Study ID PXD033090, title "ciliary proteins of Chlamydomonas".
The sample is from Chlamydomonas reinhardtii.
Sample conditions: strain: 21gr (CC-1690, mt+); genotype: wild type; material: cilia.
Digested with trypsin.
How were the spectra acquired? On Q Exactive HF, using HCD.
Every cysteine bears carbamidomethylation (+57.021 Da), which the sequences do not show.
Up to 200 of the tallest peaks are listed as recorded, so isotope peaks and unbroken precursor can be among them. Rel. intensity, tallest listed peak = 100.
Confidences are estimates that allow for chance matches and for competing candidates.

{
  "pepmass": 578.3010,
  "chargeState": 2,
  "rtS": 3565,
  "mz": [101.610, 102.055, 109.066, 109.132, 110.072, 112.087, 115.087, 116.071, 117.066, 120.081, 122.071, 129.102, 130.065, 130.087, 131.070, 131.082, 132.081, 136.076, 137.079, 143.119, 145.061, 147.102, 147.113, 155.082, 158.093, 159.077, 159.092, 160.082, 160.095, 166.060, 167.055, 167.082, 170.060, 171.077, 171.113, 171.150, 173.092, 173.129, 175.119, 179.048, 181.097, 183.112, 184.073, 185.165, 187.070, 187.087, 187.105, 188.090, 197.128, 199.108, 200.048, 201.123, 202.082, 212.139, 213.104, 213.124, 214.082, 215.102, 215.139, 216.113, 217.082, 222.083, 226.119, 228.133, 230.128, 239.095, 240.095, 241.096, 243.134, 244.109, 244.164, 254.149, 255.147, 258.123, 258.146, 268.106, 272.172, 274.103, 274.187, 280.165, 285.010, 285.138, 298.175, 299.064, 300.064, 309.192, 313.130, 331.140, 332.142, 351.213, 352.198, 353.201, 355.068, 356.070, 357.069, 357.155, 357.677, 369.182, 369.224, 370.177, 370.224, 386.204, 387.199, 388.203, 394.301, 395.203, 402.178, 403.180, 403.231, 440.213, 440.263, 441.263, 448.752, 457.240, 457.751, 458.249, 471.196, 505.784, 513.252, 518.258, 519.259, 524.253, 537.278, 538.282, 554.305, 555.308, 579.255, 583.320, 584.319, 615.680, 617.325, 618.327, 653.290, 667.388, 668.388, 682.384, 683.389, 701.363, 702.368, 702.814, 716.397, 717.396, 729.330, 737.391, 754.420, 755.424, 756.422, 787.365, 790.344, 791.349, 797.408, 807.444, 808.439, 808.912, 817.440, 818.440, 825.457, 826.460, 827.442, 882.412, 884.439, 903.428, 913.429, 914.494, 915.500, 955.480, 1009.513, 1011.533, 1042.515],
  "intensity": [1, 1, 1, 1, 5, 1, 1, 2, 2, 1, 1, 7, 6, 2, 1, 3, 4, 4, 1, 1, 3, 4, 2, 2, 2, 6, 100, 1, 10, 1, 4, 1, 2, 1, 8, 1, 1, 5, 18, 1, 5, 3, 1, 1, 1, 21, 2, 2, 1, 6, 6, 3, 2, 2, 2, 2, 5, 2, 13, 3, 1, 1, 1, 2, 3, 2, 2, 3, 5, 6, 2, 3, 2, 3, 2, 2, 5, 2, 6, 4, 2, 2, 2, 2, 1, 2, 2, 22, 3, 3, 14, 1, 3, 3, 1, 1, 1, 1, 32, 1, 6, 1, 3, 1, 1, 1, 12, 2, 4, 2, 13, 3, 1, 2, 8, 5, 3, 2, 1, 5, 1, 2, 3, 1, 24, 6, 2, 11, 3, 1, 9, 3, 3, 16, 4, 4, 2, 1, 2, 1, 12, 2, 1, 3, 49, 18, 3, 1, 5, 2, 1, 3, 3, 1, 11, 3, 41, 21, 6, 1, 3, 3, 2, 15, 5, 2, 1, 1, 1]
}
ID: SGWASLNAPPR (near certain)
Modifications: none
Theoretical neutral mass: 1154.5833 Da
Precursor mass error: +3.6 ppm
Bonds covered: 9 of 10
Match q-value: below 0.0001
Residues whose order the peaks leave open: S1-G2
Peak identities: imm. R-NH3 at 112.087 | a2+ at 117.066 | internal AS-CO at 131.082 | b2+ at 145.061 | y1-NH3+ at 158.093 | internal AS at 159.077 | imm. W at 159.092 | internal AS 13C at 160.082 | imm. W 13C at 160.095 | internal SL-CO at 173.129 | y1+ at 175.119 | internal SL-H2O at 183.112 | internal SL at 201.123 | internal GW-CO at 216.113 | internal LN at 228.133 | internal WA-CO at 230.128 | internal GW at 244.109 | y2-NH3+ at 255.147 | internal WA at 258.123 | y2+ at 272.172 | b3-H2O+ at 313.130 | b3+ at 331.140 | b3+ 13C at 332.142 | y3-H2O+ at 351.213 | y3-NH3+ at 352.198 | y3-NH3+ 13C at 353.201 | y3+ at 369.224 | y3+ 13C at 370.224 | internal ASLN at 386.204 | b4+ at 402.178 | b4+ 13C at 403.180 | y4+ at 440.263 | y4+ 13C at 441.263 | b5-H2O+ at 471.196 | y5-NH3+ at 537.278 | y5-NH3+ 13C at 538.282 | y5+ at 554.305 | y5+ 13C at 555.308 | y6+ at 667.388 | y6+ 13C at 668.388 | y7-NH3+ at 737.391 | y7+ at 754.420 | y7+ 13C at 755.424 | y7+ 13C2 at 756.422 | y8-H2O+ at 807.444 | y8+ at 825.457 | y8+ 13C at 826.460 | y9+ at 1011.533